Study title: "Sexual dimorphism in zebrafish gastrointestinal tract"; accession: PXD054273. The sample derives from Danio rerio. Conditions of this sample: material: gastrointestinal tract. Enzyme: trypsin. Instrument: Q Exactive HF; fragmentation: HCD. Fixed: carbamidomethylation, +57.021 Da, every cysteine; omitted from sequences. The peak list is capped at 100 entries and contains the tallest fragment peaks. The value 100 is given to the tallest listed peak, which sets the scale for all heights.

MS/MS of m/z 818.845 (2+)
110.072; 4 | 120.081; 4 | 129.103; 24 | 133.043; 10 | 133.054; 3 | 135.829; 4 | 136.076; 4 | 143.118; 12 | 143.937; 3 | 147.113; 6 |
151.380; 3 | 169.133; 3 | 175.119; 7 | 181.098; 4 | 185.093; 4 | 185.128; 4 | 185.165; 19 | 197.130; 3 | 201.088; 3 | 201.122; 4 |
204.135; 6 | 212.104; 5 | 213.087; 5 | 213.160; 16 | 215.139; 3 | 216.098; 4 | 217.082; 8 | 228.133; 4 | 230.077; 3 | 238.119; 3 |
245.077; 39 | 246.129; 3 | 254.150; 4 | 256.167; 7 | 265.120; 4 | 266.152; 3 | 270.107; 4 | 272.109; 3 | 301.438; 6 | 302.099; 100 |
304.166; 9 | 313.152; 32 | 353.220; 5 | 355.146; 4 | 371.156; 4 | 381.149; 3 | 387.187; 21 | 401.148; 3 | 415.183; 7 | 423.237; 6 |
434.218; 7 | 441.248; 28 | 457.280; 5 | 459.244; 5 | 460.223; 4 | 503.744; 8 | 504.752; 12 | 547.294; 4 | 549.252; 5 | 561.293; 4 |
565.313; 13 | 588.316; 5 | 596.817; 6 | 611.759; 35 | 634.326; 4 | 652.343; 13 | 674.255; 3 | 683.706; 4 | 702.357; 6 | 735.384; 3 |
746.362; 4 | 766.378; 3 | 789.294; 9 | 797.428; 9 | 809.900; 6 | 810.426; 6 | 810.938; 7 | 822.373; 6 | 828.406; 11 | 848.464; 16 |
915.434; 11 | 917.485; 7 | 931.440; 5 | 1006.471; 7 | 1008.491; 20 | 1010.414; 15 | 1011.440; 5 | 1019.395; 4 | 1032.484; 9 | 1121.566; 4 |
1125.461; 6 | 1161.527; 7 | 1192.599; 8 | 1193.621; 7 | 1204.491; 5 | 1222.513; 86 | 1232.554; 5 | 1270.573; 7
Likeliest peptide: DEGIPDGMCIDTEGK, confident
Modified residues: only the fixed ones
Bonds covered: 8 of 14
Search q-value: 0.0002
From protein: Regucalcin (rgn, Q6TLF6)
Protein positions: 195-209
Species: Danio rerio
Order not shown by the fragments: D1-E2, D6-M8, C9-I10, D11-E13
Explained peaks: y1-H2O at 129.103, immonium C(cam) at 133.043, y1 at 147.113, y2 at 204.135, a2 at 217.082, b2 at 245.077, internal-PDG at 270.107, b3 at 302.099, a4 at 387.187, internal-PDGM at 401.148, b4 at 415.183, y5 at 549.252, y11++ at 611.759, y7 at 822.373, y10 at 1125.461, y11-H2O at 1204.491, y11 at 1222.513